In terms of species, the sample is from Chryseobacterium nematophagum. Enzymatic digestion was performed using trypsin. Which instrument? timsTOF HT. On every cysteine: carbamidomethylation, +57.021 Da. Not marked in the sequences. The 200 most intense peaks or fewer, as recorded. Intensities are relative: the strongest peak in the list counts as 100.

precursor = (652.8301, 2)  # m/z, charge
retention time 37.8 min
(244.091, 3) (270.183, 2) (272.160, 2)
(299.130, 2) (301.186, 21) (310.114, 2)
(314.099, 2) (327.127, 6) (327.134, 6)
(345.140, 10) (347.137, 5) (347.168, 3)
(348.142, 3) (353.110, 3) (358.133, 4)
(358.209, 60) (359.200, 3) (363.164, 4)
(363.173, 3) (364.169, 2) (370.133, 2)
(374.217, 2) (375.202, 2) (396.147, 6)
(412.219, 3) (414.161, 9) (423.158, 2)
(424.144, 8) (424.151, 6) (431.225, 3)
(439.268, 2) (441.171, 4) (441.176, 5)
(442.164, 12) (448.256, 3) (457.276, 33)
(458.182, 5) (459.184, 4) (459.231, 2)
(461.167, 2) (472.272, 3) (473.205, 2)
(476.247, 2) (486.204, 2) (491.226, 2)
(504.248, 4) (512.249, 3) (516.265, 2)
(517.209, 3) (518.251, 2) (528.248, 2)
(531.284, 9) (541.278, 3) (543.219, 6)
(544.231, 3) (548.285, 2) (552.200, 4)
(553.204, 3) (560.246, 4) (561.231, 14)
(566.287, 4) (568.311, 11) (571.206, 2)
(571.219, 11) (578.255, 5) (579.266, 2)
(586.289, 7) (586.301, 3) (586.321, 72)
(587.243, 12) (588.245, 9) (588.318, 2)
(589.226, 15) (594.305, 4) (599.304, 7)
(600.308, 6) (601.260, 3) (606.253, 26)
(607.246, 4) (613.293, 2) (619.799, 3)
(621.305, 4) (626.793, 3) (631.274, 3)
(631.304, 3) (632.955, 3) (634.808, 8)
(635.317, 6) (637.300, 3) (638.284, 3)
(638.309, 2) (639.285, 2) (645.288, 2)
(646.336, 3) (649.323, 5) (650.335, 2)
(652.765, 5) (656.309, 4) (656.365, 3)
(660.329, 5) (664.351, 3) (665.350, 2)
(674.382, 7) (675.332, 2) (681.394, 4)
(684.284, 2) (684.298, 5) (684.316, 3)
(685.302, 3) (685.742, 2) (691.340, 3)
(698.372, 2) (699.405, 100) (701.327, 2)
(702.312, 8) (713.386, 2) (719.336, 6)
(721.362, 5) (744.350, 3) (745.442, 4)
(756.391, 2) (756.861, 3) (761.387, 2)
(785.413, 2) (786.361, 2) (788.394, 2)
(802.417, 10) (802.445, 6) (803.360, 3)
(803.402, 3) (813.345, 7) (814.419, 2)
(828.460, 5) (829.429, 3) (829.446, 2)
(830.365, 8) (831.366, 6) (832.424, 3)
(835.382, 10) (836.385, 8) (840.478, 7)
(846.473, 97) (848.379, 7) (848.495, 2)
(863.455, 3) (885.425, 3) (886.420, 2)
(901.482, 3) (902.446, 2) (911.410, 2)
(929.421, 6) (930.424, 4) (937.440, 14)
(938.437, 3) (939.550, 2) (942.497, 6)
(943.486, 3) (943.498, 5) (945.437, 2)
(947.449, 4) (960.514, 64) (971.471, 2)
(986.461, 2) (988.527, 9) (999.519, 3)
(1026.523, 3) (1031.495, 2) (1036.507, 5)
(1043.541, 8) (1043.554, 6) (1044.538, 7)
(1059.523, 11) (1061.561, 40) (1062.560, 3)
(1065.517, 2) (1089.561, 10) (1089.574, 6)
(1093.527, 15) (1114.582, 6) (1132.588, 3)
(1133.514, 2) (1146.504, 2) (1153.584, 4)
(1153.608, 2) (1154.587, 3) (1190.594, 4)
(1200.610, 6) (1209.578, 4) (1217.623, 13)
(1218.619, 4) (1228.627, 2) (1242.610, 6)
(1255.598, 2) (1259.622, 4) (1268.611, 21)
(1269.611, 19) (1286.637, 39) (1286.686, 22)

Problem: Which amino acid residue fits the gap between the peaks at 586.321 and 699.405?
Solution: The match is leucine or isoleucine (L/I): gap 113.084, residue mass 113.084.

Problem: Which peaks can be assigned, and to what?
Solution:
* 301.186 = y3
* 358.209 = y4
* 457.276 = y5
* 586.321 = y6
* 699.405 = y7
* 846.473 = y8
* 960.514 = y9
* 1061.561 = y10
* 531.284 = y10 2+
* 1132.588 = y11
* 244.091 = b3
* 345.140 = b4
* 606.253 = b6
* 719.336 = b7
* 848.379 = b8
* 947.449 = b9
* 568.311 = y6-H2O
* 681.394 = y7-H2O
* 828.460 = y8-H2O
* 829.446 = y8-NH3
* 942.497 = y9-H2O
* 943.486 = y9-NH3
* 1043.554 = y10-H2O
* 1114.582 = y11-H2O
* 327.127 = b4-H2O
* 441.171 = b5-H2O
* 589.226 = b6-NH3
* 701.327 = b7-H2O
* 702.312 = b7-NH3
* 830.365 = b8-H2O
* 986.461 = b10-H2O
* 578.255 = a6
* 691.340 = a7
* 363.164 = internal TNF
* 375.202 = internal NFI
* 476.247 = internal TNFI
* 504.248 = internal NFIE
* 364.169 = internal TNF isotope
* 831.366 = b8-H2O isotope
* 943.498 = y9-H2O isotope
* 1062.560 = y10 isotope

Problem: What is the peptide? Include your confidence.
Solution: DGATNFIEVGPGK, very high

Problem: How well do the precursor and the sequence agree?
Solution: By calculation the m/z is 652.8277, which means an error of +3.7 ppm.

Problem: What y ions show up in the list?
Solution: y3, y4, y5, y6, y7, y8, y9, y10 and y11.

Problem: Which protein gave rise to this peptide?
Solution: Malonyl CoA-acyl carrier protein transacylase (fabD, A0A3M7TD08), residues 260 to 272.

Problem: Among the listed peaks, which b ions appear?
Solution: b3, b4, b6, b7, b8 and b9.